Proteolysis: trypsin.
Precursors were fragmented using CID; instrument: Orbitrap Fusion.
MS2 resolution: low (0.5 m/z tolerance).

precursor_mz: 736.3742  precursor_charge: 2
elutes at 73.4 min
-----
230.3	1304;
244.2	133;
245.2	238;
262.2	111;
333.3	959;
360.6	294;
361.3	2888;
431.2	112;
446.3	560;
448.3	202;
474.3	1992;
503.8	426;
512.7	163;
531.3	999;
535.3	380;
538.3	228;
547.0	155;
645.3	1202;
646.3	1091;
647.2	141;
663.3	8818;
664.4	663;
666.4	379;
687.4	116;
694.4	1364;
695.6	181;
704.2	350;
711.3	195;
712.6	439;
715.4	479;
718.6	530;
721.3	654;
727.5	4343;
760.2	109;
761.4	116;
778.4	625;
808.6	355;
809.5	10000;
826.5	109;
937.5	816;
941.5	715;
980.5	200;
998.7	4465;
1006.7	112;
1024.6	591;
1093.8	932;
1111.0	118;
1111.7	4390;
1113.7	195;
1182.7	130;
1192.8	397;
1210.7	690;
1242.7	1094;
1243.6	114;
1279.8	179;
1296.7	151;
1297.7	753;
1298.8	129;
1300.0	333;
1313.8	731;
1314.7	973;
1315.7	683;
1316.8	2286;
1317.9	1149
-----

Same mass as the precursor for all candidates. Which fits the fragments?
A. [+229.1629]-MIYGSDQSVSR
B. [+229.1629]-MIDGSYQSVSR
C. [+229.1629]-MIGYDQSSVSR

Pick C, [+229.1629]-MIGYDQSSVSR. Counting the matched b and y ions gives 11 for A, 11 for B and 17 for C.

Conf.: 99%
Peak assignments: 245.2: y2-NH3 | 262.2: y2 | 333.3: a1 | 361.3: y3 or b1 | 446.3: a2 | 448.3: y4 | 474.3: b2 | 531.3: b3 | 535.3: y5 | 663.3: y6 | 664.4: y6 isotope | 666.4: a4 | 694.4: b4 | 727.5: prec-H2O++ | 778.4: y7 | 809.5: b5 | 937.5: b6 | 941.5: y8 | 998.7: y9 | 1024.6: b7 | 1111.7: y10 | 1192.8: b9-H2O | 1210.7: b9 | 1279.8: b10-H2O | 1297.7: b10 | 1298.8: b10 isotope